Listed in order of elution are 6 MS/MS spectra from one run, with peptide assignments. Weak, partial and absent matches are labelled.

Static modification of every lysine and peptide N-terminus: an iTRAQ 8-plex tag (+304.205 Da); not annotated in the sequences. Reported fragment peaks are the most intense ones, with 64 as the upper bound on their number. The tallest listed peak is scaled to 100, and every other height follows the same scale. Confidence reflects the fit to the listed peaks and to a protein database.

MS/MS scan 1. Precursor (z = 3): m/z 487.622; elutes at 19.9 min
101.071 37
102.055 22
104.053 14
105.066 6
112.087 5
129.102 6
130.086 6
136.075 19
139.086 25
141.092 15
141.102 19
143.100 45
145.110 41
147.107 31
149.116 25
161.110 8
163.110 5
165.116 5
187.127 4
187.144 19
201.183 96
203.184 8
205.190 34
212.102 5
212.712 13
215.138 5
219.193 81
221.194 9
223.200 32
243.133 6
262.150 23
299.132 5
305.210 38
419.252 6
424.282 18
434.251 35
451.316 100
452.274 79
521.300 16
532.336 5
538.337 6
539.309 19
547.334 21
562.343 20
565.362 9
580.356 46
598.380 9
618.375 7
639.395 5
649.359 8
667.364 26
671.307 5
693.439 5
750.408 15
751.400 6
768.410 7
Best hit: FSQTLEK (confidence 99%)
Mods: only the fixed ones
Molecular formula: C52[13C]14H109N15[15N]2O19
Calculated mass: 1459.8496 Da
Source protein: Isocitrate dehydrogenase [NADP] (A0A3Q1G8R7)
Protein's organism: Acanthochromis polyacanthus
Neutral mass: 1459.844 Da
Residues whose order the peaks leave open: none
Ions assigned: 101.07 (Q immonium), 102.06 (E immonium), 305.21 (whole tag), 424.28 (a1), 451.32 (y1), 452.27 (b1), 521.30 (b2-H2O), 539.31 (b2), 562.34 (y2-H2O), 580.36 (y2), 649.36 (b3-H2O), 667.36 (b3), 693.44 (y3), 750.41 (b4-H2O), 768.41 (b4)

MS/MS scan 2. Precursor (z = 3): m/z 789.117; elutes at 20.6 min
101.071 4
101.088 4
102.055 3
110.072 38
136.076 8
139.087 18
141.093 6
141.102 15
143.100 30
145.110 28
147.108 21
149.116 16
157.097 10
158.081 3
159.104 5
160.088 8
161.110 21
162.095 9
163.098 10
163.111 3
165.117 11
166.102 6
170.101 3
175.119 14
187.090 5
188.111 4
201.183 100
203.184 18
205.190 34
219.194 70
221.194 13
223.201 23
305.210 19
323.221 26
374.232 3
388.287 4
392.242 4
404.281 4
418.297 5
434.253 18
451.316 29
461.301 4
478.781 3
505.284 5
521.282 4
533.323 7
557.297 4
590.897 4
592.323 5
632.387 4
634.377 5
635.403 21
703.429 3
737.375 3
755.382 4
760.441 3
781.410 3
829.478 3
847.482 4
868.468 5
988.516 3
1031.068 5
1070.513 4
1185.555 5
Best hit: EASYLSDDLKPSK (confidence 90%)
Mods: only the fixed ones
Molecular formula: C84[13C]21H173N24[15N]3O33
Calculated mass: 2364.3305 Da
Source protein: Reticulon (A0A3Q1F6M1)
Protein's organism: Acanthochromis polyacanthus
Neutral mass: 2364.329 Da
Residues whose order the peaks leave open: S6-D7, L9-K10, P11-S12
Ions assigned: 102.06 (E immonium), 136.08 (Y immonium), 305.21 (whole tag), 434.25 (b1), 451.32 (y1), 505.28 (b2), 590.90 (y5 2+), 592.32 (b3), 635.40 (y3), 737.38 (b4-H2O), 755.38 (b4), 868.47 (b5), 1070.51 (b7), 1185.56 (b8)

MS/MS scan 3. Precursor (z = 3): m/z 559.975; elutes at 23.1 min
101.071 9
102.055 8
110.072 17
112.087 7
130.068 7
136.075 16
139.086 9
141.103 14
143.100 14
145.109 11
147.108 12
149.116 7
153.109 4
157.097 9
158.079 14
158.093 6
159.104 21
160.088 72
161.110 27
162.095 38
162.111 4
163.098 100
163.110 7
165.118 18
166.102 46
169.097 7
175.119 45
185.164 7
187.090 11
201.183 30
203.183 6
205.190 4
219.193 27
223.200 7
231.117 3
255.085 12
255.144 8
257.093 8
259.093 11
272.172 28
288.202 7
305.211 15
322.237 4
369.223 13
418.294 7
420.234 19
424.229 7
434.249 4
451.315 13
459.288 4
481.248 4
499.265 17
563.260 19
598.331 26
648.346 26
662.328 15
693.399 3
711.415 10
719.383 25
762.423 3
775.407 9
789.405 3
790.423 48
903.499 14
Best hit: DIDAAILVGSM(+15.99)PR (confidence 70%); or DLDAAILVGSM(+15.99)PR (confidence 30%)
Neutral mass: 1676.903 Da
Ions assigned for the leading candidate: 112.09 (R-NH3 immonium), 158.09 (y1-NH3), 175.12 (y1), 255.14 (y2-NH3), 272.17 (y2), 305.21 (whole tag), 420.23 (b1), 563.26 (y5), 598.33 (y6-CH4SO), 648.35 (b3), 662.33 (y6), 711.42 (y7-CH4SO), 719.38 (b4), 762.42 (a5), 775.41 (y7), 790.42 (b5), 903.50 (b6)

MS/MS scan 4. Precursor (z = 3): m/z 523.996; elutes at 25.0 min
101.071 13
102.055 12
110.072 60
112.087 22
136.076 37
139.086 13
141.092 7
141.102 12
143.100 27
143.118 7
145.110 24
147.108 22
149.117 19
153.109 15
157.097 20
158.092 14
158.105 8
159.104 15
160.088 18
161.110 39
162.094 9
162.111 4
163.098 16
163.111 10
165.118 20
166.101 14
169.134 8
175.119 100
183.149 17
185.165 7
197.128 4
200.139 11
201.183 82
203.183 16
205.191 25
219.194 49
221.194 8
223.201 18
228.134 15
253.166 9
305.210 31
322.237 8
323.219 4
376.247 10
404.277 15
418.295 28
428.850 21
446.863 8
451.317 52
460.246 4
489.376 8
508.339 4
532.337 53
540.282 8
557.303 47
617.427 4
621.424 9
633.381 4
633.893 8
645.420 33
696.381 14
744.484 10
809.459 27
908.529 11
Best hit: LNLVIRPVGER (confidence 99%)
Mods: only the fixed ones
Molecular formula: C63[13C]7H124N21[15N]O18
Calculated mass: 1568.9669 Da
Source protein: Ubiquitin like 4A (A0A3Q1EY83)
Protein's organism: Acanthochromis polyacanthus
Neutral mass: 1568.966 Da
Residues whose order the peaks leave open: I5-R6, V8-E10
Ions assigned: 102.06 (E immonium), 112.09 (R-NH3 immonium), 158.09 (y1-NH3), 175.12 (y1), 305.21 (whole tag), 418.30 (b1), 460.25 (y4), 532.34 (b2), 540.28 (y5-NH3), 557.30 (y5), 617.43 (a3), 645.42 (b3), 696.38 (y6-NH3), 744.48 (b4), 809.46 (y7-NH3), 908.53 (y8-NH3)

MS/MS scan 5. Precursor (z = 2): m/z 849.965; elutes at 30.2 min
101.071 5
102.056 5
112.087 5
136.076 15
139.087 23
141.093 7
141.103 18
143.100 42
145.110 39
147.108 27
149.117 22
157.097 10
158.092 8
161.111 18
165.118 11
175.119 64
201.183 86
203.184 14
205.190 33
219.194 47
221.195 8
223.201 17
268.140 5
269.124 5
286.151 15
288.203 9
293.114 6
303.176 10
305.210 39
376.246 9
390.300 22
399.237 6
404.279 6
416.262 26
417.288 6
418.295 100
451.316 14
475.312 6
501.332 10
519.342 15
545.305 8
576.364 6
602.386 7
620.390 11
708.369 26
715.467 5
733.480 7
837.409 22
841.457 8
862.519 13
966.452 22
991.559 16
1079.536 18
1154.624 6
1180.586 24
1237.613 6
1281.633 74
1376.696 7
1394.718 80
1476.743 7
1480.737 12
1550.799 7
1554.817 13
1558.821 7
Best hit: LTTLEEYEIQR (confidence 99%)
Mods: only the fixed ones
Molecular formula: C68[13C]7H123N18[15N]O25
Calculated mass: 1697.9143 Da
Neutral mass: 1697.915 Da
Residues whose order the peaks leave open: none
Ions assigned: 101.07 (Q immonium), 102.06 (E immonium), 112.09 (R-NH3 immonium), 136.08 (Y immonium), 158.09 (y1-NH3), 175.12 (y1), 286.15 (y2-NH3), 293.11 (int(EY)), 303.18 (y2), 305.21 (whole tag), 390.30 (a1), 399.24 (y3-NH3), 416.26 (y3), 418.30 (b1), 501.33 (b2-H2O), 519.34 (b2), 545.31 (y4), 602.39 (b3-H2O), 620.39 (b3), 708.37 (y5), 715.47 (b4-H2O), 733.48 (b4), 837.41 (y6), 841.46 (precursor-NH3 2+), 862.52 (b5), 966.45 (y7), 991.56 (b6), 1079.54 (y8), 1154.62 (b7), 1180.59 (y9), 1281.63 (y10)

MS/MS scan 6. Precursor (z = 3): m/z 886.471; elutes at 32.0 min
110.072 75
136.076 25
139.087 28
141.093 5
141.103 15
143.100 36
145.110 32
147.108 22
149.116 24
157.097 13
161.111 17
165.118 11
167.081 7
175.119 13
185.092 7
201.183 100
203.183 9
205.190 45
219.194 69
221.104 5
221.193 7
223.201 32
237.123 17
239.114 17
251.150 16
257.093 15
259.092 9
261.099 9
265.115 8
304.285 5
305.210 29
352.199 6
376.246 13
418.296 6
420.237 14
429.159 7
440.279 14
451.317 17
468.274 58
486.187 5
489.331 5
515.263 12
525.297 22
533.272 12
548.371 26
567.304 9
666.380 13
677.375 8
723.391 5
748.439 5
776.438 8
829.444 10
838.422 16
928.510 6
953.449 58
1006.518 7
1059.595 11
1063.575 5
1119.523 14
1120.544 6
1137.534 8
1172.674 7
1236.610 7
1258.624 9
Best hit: YGPTDDPSVVEKDLHTYL (confidence 99%)
Mods: only the fixed ones
Molecular formula: C106[13C]14H185N27[15N]2O38
Calculated mass: 2656.3846 Da
Source protein: phospholipid-hydroperoxide glutathione peroxidase (A0A3Q1H4X9)
Protein's organism: Acanthochromis polyacanthus
Neutral mass: 2656.391 Da
Residues whose order the peaks leave open: P3-T4, P7-S8, V10-D13, H15-L18
Ions assigned: 110.07 (H immonium), 136.08 (Y immonium), 305.21 (whole tag), 352.20 (int(LHT)), 429.16 (int(PTDD)), 440.28 (a1), 468.27 (b1), 515.26 (y4-H2O), 525.30 (b2), 533.27 (y4), 677.38 (int(EKD)), 723.39 (b4), 776.44 (int(VEKD)), 838.42 (b5), 953.45 (b6), 1006.52 (b13 2+), 1119.52 (b8-H2O), 1137.53 (b8), 1236.61 (b9)

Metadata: The biological source of the sample is Acanthochromis polyacanthus. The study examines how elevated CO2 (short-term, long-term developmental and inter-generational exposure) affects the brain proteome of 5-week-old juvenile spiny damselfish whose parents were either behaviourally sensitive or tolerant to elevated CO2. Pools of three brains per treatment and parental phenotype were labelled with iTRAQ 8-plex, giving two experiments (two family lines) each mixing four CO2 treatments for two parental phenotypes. The protein sample was treated with trypsin for digestion. Data were collected on Q Exactive HF.